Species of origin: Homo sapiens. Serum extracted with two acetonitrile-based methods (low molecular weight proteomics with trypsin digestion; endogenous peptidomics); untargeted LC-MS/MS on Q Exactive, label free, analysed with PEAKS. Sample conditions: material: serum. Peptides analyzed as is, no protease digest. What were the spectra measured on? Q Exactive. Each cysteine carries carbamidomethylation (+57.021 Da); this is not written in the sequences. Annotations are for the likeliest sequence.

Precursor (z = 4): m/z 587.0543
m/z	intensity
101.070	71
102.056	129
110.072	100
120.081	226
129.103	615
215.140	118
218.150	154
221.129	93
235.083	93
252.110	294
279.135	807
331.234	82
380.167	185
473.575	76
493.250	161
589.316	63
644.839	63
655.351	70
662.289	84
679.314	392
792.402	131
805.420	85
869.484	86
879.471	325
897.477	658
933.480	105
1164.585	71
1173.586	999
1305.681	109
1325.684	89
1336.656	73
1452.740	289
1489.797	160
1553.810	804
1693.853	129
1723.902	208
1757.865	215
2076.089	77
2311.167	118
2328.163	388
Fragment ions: {"y13": 1553.81, "b6": 679.31, "b2": 252.11, "y12": 1452.74, "immonium F": 120.08, "y15": 1723.90, "b3": 380.17, "b4": 493.25, "y13-CH4SO": 1489.80, "y2": 218.15, "b7": 792.40, "immonium E": 102.06, "y11": 1305.68, "immonium H": 110.07, "b2-NH3": 235.08, "b6-NH3": 662.29, "y3": 331.23, "y18-H2O": 2076.09, "immonium Q": 101.07, "y5": 589.32, "y11-NH3 2+": 644.84}
First choice: NHQLEGLTFQM(ox)KKNAEELKA (prob. 0.99)
Share of listed intensity explained: 43% | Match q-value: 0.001 | Organism: Homo sapiens | Precursor neutral mass: 2344.188 Da | Order taken from the database: N1-H2, Q10-A15, K19-A20